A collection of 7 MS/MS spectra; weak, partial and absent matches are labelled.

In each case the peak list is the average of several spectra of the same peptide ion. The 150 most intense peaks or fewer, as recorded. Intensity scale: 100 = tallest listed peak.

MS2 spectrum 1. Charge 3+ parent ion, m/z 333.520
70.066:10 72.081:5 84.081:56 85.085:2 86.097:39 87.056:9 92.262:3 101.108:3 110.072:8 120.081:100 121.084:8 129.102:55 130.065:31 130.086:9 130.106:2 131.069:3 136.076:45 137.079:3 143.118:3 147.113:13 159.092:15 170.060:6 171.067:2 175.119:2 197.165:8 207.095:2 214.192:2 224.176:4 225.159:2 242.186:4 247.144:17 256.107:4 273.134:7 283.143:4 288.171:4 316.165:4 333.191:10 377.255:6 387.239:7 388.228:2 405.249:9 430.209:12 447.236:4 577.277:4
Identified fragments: 147.113 y(1) +K, 447.236 y(3) +NW, 242.186 b(2) +KI, 405.249 b(3) +Y, 129.102 y(1)-H2O, 130.086 y(1)-NH3, 316.165 y(2)-NH3, 430.209 y(3)-NH3, 577.277 y(4)-NH3, 224.176 b(2)-H2O, 225.159 b(2)-NH3, 387.239 b(3)-H2O, 388.228 b(3)-NH3, 101.108 a(1), 214.192 a(2), 377.255 a(3), 84.081 immonium K-NH3, 86.097 immonium L/I, 87.056 immonium N, 120.081 immonium F, 136.076 immonium Y, 159.092 immonium W, 85.085 immonium K-NH3 M+1, 121.084 immonium F M+1, 130.106 y(1)-H2O M+1, 137.079 immonium Y M+1
Best match: KIYFNWK [high, 98%]

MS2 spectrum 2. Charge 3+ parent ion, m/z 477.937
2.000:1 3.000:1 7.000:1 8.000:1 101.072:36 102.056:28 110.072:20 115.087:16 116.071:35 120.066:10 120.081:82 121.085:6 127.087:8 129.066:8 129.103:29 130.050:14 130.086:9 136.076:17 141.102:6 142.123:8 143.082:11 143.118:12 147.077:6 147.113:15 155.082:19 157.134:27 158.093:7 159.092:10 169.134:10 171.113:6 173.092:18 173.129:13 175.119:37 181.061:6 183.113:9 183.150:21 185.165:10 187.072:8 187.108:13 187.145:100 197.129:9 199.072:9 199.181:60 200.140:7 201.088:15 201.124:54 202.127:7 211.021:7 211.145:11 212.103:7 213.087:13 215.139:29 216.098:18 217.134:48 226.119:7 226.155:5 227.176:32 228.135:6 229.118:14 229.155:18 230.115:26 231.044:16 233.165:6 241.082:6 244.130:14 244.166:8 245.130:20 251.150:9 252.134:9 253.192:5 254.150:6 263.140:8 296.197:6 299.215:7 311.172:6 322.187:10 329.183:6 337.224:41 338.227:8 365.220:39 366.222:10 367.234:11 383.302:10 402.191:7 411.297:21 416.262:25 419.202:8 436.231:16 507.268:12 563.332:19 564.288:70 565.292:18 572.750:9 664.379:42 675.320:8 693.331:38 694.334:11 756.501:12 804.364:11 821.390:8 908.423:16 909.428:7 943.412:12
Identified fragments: 175.119 y(1) +R, 322.187 y(2) +F, 436.231 y(3) +N, 507.268 y(4) +A, 564.288 y(5) +G, 693.331 y(6) +E, 821.390 y(7) +Q, 908.423 y(8) +S, 227.176 b(2) +LI, 411.297 b(4) +AL, 158.093 y(1)-NH3, 419.202 y(3)-NH3, 675.320 y(6)-H2O, 804.364 y(7)-NH3, 402.191 y(7)-H2O^2, 199.181 a(2), 383.302 a(4), 311.172 internal LSQ-H2O, 329.183 internal LSQ, 101.072 immonium Q, 102.056 immonium E, 120.081 immonium F, 121.085 immonium F M+1, 565.292 y(5) M+1, 694.334 y(6) M+1, 909.428 y(8) M+1
Best match: LIALLSQEGANFR [high, 99%]

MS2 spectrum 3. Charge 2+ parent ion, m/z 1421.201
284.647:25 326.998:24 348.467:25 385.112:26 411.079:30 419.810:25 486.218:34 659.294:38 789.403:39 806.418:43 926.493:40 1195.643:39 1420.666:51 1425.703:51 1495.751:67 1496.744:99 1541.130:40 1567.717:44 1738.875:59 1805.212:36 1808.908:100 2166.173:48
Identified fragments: 806.418 y(7), 1195.643 y(10) +IYL, 1495.751 y(13) +AND, 1808.908 y(16) +AEL, 486.218 b(4), 1496.744 y(13) M+1
Best match: LDEQFSAELAELANDIYLNGELFAR [low, 60%]

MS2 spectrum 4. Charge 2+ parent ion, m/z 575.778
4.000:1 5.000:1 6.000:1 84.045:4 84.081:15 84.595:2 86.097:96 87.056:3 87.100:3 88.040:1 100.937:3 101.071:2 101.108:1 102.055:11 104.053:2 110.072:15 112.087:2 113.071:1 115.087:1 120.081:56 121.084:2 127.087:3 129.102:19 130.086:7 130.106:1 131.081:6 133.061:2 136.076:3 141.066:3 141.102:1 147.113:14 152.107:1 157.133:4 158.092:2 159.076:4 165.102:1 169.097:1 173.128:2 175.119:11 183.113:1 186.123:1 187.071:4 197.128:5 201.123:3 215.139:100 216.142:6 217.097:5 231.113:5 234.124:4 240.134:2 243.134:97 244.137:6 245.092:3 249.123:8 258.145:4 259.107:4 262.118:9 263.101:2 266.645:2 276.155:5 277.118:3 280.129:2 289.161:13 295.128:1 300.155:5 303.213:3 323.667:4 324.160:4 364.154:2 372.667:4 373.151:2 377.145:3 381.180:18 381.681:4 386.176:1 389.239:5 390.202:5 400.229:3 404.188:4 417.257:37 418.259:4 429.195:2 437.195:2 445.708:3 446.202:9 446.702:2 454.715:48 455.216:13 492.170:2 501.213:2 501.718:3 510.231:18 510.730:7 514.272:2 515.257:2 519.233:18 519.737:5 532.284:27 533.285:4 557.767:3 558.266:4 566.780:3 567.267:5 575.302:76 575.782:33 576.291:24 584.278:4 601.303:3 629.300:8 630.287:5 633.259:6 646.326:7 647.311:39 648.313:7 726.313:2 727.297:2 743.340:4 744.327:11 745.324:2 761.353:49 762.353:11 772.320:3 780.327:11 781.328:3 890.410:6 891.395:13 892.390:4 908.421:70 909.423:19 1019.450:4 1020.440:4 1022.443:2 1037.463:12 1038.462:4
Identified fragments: 147.113 y(1) +K, 303.213 y(2) +R, 417.257 y(3) +N, 532.284 y(4) +D, 266.645 y(4)^2, 647.311 y(5) +N(deam), 324.160 y(5)^2, 761.353 y(6) +N, 381.180 y(6)^2, 908.421 y(7) +F, 454.715 y(7)^2, 1037.463 y(8) +E, 519.233 y(8)^2, 243.134 b(2) +LE, 390.202 b(3) +F, 129.102 y(1)-H2O, 130.086 y(1)-NH3, 400.229 y(3)-NH3, 514.272 y(4)-H2O, 515.257 y(4)-NH3, 629.300 y(5)-H2O, 630.287 y(5)-NH3, 743.340 y(6)-H2O, 744.327 y(6)-NH3, 372.667 y(6)-NH3^2, 890.410 y(7)-H2O, 891.395 y(7)-NH3, 445.708 y(7)-H2O^2, 446.202 y(7)-NH3^2, 1019.450 y(8)-H2O, 1020.440 y(8)-NH3, 510.231 y(8)-H2O^2, 215.139 a(2), 567.267 precursor-NH3^2, 575.782 precursor^2, 234.124 internal FN-CO, 249.123 internal EF-CO, 259.107 internal EF-H2O, 262.118 internal FN, 277.118 internal EF, 377.145 internal FNN(deam), 386.176 internal DNR, 492.170 internal FNN(deam)D, 84.045 immonium E-H2O, 84.081 immonium K-NH3, 86.097 immonium L/I, 87.056 immonium N, 88.040 immonium D, 101.108 immonium K, 102.055 immonium E, 112.087 immonium R-NH3, 120.081 immonium F, 87.100 immonium L/I M+1, 121.084 immonium F M+1, 130.106 y(1)-H2O M+1, 216.142 a(2) M+1, 244.137 b(2) M+1, 381.681 y(6)^2 M+1, 418.259 y(3) M+1, 446.702 y(7)-NH3^2 M+1, 455.216 y(7)^2 M+1, 510.730 y(8)-H2O^2 M+1, 519.737 y(8)^2 M+1, 533.285 y(4) M+1, 576.291 precursor^2 M+1, 648.313 y(5) M+1, 745.324 y(6)-NH3 M+1, 762.353 y(6) M+1, 892.390 y(7)-NH3 M+1, 909.423 y(7) M+1, 1038.462 y(8) M+1
Best match: LEFNN(deam)DNRK [high, 98%]

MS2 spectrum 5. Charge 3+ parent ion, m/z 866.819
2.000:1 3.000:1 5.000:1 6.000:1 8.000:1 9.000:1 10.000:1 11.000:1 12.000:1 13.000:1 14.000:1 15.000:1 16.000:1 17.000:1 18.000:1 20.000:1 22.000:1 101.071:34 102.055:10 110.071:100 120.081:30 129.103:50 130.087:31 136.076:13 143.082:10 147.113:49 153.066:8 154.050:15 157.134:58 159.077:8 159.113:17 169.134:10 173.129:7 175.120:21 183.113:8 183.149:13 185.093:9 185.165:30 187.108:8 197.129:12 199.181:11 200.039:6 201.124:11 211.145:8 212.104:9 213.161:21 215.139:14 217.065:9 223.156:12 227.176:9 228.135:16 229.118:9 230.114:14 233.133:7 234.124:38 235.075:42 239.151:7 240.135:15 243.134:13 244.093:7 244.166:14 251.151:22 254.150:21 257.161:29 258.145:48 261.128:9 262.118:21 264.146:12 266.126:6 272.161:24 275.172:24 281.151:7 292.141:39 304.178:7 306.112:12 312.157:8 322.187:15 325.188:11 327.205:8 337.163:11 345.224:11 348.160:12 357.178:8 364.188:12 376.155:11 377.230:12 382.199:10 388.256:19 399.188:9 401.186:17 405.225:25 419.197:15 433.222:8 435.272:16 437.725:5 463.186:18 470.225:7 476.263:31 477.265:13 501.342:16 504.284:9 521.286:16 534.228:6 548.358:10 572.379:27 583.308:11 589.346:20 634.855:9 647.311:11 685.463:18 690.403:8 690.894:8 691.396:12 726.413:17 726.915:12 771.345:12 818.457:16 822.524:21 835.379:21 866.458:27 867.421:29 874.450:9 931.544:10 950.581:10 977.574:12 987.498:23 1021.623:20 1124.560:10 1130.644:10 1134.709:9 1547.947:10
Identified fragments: 147.113 y(1) +K, 275.172 y(2) +Q, 388.256 y(3) +L, 501.342 y(4) +L, 572.379 y(5) +A, 685.463 y(6) +L, 822.524 y(7) +H, 950.581 y(8) +Q, 1021.623 y(9) +A, 1134.709 y(10) +I, 1547.947 y(14), 272.161 b(3) +LAS, 419.197 b(4) +M(ox), 647.311 b(6) +LD, 129.103 y(1)-H2O, 130.087 y(1)-NH3, 257.161 y(2)-H2O, 258.145 y(2)-NH3, 254.150 b(3)-H2O, 401.186 b(4)-H2O, 583.308 b(6)-CH4SO, 874.450 b(9)-CH4SO, 157.134 a(2), 244.166 a(3), 292.141 internal PGH, 306.112 internal ASM(ox), 322.187 internal HLA, 337.163 internal AQH, 348.160 internal SM(ox)L, 376.155 internal M(ox)LD, 405.225 internal PGHL, 435.272 internal HLAL, 463.186 internal SM(ox)LD, 476.263 internal PGHLA, 589.346 internal PGHLAL, 101.071 immonium Q, 110.071 immonium H, 477.265 internal PGHLA M+1
Best match: LASM(ox)LDPGHLALTQIAQHLALLQK [fairly high, 95%]

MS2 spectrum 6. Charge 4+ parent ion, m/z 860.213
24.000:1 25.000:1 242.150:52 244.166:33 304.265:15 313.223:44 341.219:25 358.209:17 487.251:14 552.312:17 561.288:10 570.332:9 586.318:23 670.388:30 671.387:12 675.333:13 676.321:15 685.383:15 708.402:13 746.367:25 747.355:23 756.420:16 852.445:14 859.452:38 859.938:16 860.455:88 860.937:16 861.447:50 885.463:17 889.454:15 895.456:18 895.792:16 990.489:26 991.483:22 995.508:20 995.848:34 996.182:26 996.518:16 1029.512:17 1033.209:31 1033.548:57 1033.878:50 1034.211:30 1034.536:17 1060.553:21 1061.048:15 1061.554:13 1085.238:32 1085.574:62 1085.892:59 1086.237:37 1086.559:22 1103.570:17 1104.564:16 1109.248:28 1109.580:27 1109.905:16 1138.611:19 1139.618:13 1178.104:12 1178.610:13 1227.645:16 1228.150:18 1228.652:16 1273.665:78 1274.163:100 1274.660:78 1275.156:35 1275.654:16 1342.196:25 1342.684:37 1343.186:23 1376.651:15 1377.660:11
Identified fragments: 244.166 y(2) +PK, 358.209 y(3) +N, 487.251 y(4) +E, 586.318 y(5) +V, 685.383 y(6) +V, 756.420 y(7) +A, 885.463 y(8) +E, 1060.553 y(19)^2, 1273.665 y(23)^2, 1342.196 y(24)^2 +H, 995.508 y(27)^3 +STI, 1033.209 y(28)^3 +I, 1085.238 y(30)^3 +GV, 242.150 b(3) +LAG, 341.219 b(4) +V, 1178.104 b(22)^2, 1227.645 b(23)^2 +V, 313.223 a(4), 995.848 y(27)^3 M+1, 996.182 y(27)^3 M+2, 996.518 y(27)^3 M+3, 1033.548 y(28)^3 M+1, 1033.878 y(28)^3 M+2, 1034.211 y(28)^3 M+3, 1061.048 y(19)^2 M+1, 1061.554 y(19)^2 M+2, 1085.574 y(30)^3 M+1, 1085.892 y(30)^3 M+2, 1086.237 y(30)^3 M+3, 1178.610 b(22)^2 M+1, 1228.150 b(23)^2 M+1, 1228.652 b(23)^2 M+2, 1274.163 y(23)^2 M+1, 1274.660 y(23)^2 M+2, 1275.156 y(23)^2 M+3, 1342.684 y(24)^2 M+1, 1343.186 y(24)^2 M+2
Best match: LAGVISTIHPTLDYAGFDRVDIVVEAVVENPK [high, 99%]

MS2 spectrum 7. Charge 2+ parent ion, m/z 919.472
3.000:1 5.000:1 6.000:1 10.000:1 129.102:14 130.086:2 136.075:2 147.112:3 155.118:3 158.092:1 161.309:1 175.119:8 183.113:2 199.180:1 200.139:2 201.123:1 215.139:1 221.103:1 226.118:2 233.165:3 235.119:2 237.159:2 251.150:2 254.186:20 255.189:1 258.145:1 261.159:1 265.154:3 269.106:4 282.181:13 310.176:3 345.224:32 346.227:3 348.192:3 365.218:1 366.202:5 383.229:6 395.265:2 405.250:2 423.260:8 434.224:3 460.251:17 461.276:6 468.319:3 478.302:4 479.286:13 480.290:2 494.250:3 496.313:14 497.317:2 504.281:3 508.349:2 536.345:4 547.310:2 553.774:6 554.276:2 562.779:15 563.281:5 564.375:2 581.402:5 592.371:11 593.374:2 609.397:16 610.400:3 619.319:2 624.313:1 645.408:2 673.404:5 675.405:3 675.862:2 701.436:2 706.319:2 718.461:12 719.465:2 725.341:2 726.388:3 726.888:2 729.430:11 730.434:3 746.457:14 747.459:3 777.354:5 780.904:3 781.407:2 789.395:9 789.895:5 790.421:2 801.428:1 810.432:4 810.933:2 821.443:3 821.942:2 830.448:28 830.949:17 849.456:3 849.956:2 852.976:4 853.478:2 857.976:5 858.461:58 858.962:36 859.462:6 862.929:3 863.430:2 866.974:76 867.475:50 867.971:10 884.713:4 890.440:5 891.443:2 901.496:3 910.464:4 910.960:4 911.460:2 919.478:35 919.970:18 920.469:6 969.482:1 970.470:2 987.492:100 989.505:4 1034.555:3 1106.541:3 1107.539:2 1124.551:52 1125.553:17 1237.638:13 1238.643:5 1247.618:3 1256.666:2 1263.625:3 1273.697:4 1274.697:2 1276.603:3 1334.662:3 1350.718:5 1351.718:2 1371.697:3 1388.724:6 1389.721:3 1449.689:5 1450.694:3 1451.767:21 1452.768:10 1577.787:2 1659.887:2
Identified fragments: 147.112 y(1) +K, 434.224 y(4) +SAE, 547.310 y(5) +L, 675.405 y(6) +K, 1034.555 y(9) +MLD, 1263.625 y(11) +ND, 1334.662 y(12) +A, 1449.689 y(13) +D, 725.341 y(13)^2, 1577.787 y(14) +K, 789.395 y(14)^2, 862.929 y(15)^2 +F, 261.159 b(2) +LF, 504.281 b(4) +KD, 129.102 y(1)-H2O, 130.086 y(1)-NH3, 258.145 y(2)-H2O, 233.165 a(2), 910.464 precursor-H2O^2, 919.478 precursor^2, 789.895 y(14)^2 M+1, 863.430 y(15)^2 M+1, 910.960 precursor-H2O^2 M+1, 911.460 precursor-H2O^2 M+2, 919.970 precursor^2 M+1, 920.469 precursor^2 M+2, 1450.694 y(13) M+1
Best match: LFKDANDMLDKLSAEK [fairly high, 90%]

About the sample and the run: Sample: Escherichia coli. Ions fragmented via HCD.